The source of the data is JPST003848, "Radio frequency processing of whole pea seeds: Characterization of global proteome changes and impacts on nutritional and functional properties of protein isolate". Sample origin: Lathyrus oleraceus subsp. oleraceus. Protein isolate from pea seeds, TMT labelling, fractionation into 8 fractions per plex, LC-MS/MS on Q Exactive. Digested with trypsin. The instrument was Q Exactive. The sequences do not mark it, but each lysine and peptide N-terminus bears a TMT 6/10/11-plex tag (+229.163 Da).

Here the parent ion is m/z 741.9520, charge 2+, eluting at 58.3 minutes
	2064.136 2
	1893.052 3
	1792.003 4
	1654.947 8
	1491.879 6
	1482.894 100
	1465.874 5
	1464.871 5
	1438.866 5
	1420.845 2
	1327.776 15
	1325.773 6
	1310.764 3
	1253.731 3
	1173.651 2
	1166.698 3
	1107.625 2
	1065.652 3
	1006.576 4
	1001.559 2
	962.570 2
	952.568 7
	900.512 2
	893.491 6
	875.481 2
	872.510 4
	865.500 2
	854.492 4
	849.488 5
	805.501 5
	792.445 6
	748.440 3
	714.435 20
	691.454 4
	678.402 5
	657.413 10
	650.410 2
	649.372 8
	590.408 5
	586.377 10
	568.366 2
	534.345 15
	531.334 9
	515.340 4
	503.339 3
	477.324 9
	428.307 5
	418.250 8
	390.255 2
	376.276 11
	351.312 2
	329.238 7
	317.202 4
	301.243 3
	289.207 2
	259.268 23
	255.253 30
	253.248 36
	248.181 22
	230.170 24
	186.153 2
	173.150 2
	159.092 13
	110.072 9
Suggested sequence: STLFNTLTK (0.99)
PTMs: only the fixed ones; Precursor error: +2.4 ppm; Explained intensity: 42%; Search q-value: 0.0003; From protein: Obg-like ATPase 1 (KIW84_014590, A0A9D5BN33); Protein positions: 38-46; Protein's organism: Pisum sativum; Precursor neutral mass: 1481.889 Da; Residues the ladder does not order: none
Ions assigned: cleaved tag 230.17, a1 289.21, b1 317.20, y1 376.28, a2 390.26, b2 418.25, y2 477.32, a3 503.34, b3 531.33, y3 590.41, a4 650.41, b4 678.40, y4 691.45, b5 792.45, y5 805.50, a6 865.50, b6-H2O 875.48, b6 893.49, y6 952.57, b7 1006.58, y7 1065.65, b8 1107.63, y8 1166.70, prec 1482.89